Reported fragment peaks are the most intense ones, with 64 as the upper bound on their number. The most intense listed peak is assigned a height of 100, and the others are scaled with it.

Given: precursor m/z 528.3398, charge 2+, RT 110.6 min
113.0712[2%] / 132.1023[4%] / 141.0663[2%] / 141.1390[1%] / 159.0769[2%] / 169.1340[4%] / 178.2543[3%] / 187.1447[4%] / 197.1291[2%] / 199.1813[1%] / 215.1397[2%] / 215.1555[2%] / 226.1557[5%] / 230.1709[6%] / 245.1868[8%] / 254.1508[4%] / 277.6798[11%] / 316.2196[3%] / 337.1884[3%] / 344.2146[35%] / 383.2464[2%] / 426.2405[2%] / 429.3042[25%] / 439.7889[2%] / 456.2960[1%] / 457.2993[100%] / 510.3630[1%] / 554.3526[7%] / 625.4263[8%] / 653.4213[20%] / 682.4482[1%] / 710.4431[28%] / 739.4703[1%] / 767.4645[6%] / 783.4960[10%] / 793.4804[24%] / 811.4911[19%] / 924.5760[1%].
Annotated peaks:
132.10	y1 +L
245.19	y2 +L
344.21	b1 +[+229.1629]-N
457.30	b2 +I
554.35	b3 +P
653.42	b4 +V
710.44	b5 +G
811.49	b6 +T
924.58	b7 +L
793.48	b6-H2O
316.22	a1
429.30	a2
625.43	a4
682.45	a5
783.50	a6
141.07	GT-H2O internal
159.08	GT internal
169.13	PV-CO internal
187.14	TL-CO internal
197.13	PV internal
215.14	TL internal
254.15	PVG internal
230.17	intact tag
ID: [+229.1629]-NIPVGTLL
Reliability: 0.99
Calculated monoisotopic mass: 1054.6589 Da
Matched intensity: 88%
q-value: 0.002
Order taken from the database: none

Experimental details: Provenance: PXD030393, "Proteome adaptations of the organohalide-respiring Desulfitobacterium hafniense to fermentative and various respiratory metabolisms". Biological source: Desulfitobacterium hafniense DCB-2. The protease here was trypsin. Precursors were fragmented using HCD; instrument: Orbitrap Fusion Lumos.